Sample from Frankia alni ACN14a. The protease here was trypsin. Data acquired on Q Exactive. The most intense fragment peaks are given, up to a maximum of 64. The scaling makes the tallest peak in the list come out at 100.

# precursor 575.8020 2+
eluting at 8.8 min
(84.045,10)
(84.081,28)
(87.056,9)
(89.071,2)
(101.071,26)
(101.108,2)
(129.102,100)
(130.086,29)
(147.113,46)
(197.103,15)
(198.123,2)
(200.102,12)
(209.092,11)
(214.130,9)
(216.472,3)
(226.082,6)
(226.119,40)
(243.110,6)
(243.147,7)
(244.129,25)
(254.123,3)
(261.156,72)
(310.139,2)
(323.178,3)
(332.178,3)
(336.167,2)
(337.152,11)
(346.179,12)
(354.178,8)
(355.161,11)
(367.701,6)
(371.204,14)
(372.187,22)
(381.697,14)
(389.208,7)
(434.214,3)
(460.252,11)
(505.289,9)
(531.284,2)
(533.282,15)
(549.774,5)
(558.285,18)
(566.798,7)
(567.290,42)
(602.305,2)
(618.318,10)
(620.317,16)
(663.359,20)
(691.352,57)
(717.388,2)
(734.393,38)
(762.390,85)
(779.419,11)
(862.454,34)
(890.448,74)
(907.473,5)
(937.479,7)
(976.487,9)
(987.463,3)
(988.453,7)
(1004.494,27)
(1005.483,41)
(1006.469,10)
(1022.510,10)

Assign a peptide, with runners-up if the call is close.
GRGYVSAAQNK, probability 99%

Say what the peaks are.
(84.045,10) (Q-NH3 immonium)
(84.081,28) (K-NH3 immonium)
(87.056,9) (N immonium)
(89.071,2) (?)
(101.071,26) (Q immonium)
(101.108,2) (K immonium)
(129.102,100) (y1-H2O)
(130.086,29) (y1-NH3)
(147.113,46) (y1)
(197.103,15) (b2-NH3)
(198.123,2) (?)
(200.102,12) (int(AQ))
(209.092,11) (?)
(214.130,9) (b2)
(216.472,3) (?)
(226.082,6) (?)
(226.119,40) (?)
(243.110,6) (int(QN))
(243.147,7) (y2-H2O)
(244.129,25) (y2-NH3)
(254.123,3) (b3-NH3)
(261.156,72) (y2)
(310.139,2) (?)
(323.178,3) (?)
(332.178,3) (?)
(336.167,2) (?)
(337.152,11) (?)
(346.179,12) (b7(2+))
(354.178,8) (?)
(355.161,11) (?)
(367.701,6) (?)
(371.204,14) (y3-H2O)
(372.187,22) (y3-NH3)
(381.697,14) (b8(2+))
(389.208,7) (?)
(434.214,3) (b4)
(460.252,11) (y4)
(505.289,9) (a5)
(531.284,2) (y5)
(533.282,15) (b5)
(549.774,5) (?)
(558.285,18) (?)
(566.798,7) (precursor-H2O(2+))
(567.290,42) (precursor-NH3(2+))
(602.305,2) (b6-H2O)
(618.318,10) (y6)
(620.317,16) (b6)
(663.359,20) (a7)
(691.352,57) (b7)
(717.388,2) (y7)
(734.393,38) (a8)
(762.390,85) (b8)
(779.419,11) (?)
(862.454,34) (a9)
(890.448,74) (b9)
(907.473,5) (?)
(937.479,7) (y9)
(976.487,9) (?)
(987.463,3) (b10-NH3)
(988.453,7) (?)
(1004.494,27) (b10)
(1005.483,41) (?)
(1006.469,10) (?)
(1022.510,10) (?)

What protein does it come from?
DNA-directed RNA polymerase subunit alpha (rpoA, Q0RRP3), residues 143 to 153.